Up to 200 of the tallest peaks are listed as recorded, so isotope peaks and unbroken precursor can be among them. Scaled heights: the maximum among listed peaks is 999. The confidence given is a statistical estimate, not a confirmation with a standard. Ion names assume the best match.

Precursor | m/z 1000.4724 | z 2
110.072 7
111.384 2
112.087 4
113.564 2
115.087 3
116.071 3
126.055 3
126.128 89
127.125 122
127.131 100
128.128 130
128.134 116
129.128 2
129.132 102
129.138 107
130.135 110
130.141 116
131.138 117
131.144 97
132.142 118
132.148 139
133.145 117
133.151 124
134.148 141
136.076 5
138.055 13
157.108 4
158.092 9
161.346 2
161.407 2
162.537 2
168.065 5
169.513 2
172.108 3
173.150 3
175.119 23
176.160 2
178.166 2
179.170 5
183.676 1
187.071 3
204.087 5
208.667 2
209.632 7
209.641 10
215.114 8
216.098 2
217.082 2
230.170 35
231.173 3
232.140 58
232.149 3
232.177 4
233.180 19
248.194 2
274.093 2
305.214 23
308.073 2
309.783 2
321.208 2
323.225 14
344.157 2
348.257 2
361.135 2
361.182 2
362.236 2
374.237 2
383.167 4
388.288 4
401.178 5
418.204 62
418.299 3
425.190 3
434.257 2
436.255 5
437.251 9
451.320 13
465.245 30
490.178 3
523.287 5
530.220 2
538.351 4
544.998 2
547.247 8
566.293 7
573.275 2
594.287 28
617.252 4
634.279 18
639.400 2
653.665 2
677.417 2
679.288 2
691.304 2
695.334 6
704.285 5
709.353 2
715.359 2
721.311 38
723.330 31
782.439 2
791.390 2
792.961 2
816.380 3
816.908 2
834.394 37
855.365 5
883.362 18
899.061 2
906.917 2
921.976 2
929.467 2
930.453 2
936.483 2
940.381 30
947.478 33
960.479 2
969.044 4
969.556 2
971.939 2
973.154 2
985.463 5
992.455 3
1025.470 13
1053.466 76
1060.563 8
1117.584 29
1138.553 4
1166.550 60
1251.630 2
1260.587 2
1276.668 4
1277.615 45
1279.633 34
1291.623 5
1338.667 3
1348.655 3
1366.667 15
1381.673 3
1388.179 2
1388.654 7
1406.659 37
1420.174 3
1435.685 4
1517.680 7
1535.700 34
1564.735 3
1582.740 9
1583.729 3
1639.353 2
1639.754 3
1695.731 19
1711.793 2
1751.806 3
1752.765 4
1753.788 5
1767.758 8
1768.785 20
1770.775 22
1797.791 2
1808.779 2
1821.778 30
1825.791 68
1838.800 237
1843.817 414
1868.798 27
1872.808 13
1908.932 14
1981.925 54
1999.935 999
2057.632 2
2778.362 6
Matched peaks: 112.087 (immonium R-NH3), 126.128 (tag reporter), 127.125 (tag reporter), 127.131 (tag reporter), 128.128 (tag reporter), 128.134 (tag reporter), 129.128 (tag reporter), 129.132 (tag reporter), 129.138 (tag reporter), 130.135 (tag reporter), 130.141 (tag reporter), 131.138 (tag reporter), 131.144 (tag reporter), 132.142 (tag reporter), 132.148 (tag reporter), 133.145 (tag reporter), 133.151 (tag reporter), 134.148 (tag reporter), 157.108 (y1-H2O), 158.092 (y1-NH3), 175.119 (y1), 215.114 (y2-NH3), 232.140 (y2), 305.214 (cleaved tag), 344.157 (y3-NH3), 361.135 (int. SSEG), 361.182 (y3), 401.178 (y4-NH3), 418.204 (y4), 437.251 (a1), 465.245 (b1), 530.220 (y5-NH3), 547.247 (y5), 566.293 (a2), 594.287 (b2), 617.252 (y6-NH3), 634.279 (y6), 695.334 (a3), 704.285 (y7-NH3), 721.311 (y7), 723.330 (b3), 816.380 (y8-H2O), 834.394 (y8), 855.365 (a4), 883.362 (b4), 929.467 (y9-H2O), 930.453 (y9-NH3), 940.381 (b5), 947.478 (y9), 1025.470 (a6), 1053.466 (b6), 1060.563 (y10), 1117.584 (y11), 1138.553 (a7), 1166.550 (b7), 1260.587 (y12-NH3), 1277.615 (y12), 1279.633 (b8), 1338.667 (a9), 1348.655 (b9-H2O), 1366.667 (b9), 1388.654 (y13-H2O), 1406.659 (y13), 1435.685 (b10-H2O), 1517.680 (y14-H2O), 1535.700 (y14), 1564.735 (b11-H2O), 1582.740 (b11), 1639.754 (b12), 1999.935 (precursor)
Ranking: {"(tmtpro)-C(cam)EEC(cam)GLLLSSEGEGR": "99%"}
PTMs: a TMTpro tag on the N-terminus, carbamidomethylation on C1 and carbamidomethylation on C4 | Monoisotopic mass: 1998.9311 Da | Mass error: -0.4 ppm | Share of listed intensity explained: 75% | Bonds covered: 14 of 14 | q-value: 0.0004 | Protein: Thyroid receptor-interacting protein 6-like (LOC103063035, A0A9F3QS94) | Protein's organism: Python bivittatus | Measured neutral mass: 1998.930 Da

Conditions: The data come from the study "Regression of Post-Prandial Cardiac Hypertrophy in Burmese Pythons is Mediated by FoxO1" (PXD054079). Source organism: Python bivittatus. Proteolytic enzyme: trypsin. Measured on Q Exactive HF-X. Peaks come from MaxQuant's processed lists, in which most multiply charged fragments are given as 1+.